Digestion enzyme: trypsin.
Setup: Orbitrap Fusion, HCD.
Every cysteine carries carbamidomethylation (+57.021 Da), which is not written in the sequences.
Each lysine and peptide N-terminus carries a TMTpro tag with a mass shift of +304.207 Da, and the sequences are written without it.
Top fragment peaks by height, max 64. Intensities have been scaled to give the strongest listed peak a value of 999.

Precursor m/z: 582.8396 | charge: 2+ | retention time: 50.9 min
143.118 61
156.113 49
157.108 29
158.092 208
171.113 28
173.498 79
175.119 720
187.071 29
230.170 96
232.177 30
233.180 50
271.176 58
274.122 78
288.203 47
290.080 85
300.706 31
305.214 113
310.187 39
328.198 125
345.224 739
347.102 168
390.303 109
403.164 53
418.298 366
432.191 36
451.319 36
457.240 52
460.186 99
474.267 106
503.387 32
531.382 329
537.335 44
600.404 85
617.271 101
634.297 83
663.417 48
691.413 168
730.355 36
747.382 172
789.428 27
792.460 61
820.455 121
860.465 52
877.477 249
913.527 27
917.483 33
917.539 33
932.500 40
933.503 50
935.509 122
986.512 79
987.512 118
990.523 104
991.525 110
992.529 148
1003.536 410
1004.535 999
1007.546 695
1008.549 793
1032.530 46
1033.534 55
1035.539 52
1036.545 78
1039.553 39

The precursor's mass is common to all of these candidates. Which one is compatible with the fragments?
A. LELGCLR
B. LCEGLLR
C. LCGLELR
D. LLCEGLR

D - LLCEGLR. b and y ions matched to peaks: 5 for A, 5 for B, 5 for C and 11 for D.

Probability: 0.99
Assigned peaks: 175.119 -> y1; 288.203 -> y2; 345.224 -> y3; 474.267 -> y4; 634.297 -> y5; 747.382 -> y6; 418.298 -> b1; 531.382 -> b2; 691.413 -> b3; 820.455 -> b4; 877.477 -> b5; 157.108 -> y1-H2O; 158.092 -> y1-NH3; 271.176 -> y2-NH3; 328.198 -> y3-NH3; 457.240 -> y4-NH3; 617.271 -> y5-NH3; 730.355 -> y6-NH3; 390.303 -> a1; 503.387 -> a2; 663.417 -> a3; 792.460 -> a4; 143.118 -> internal-GL-CO; 171.113 -> internal-GL; 187.071 -> internal-EG; 274.122 -> internal-LC; 290.080 -> internal-CE; 347.102 -> internal-CEG; 403.164 -> internal-LCE; 460.186 -> internal-LCEG; 305.214 -> cleaved tag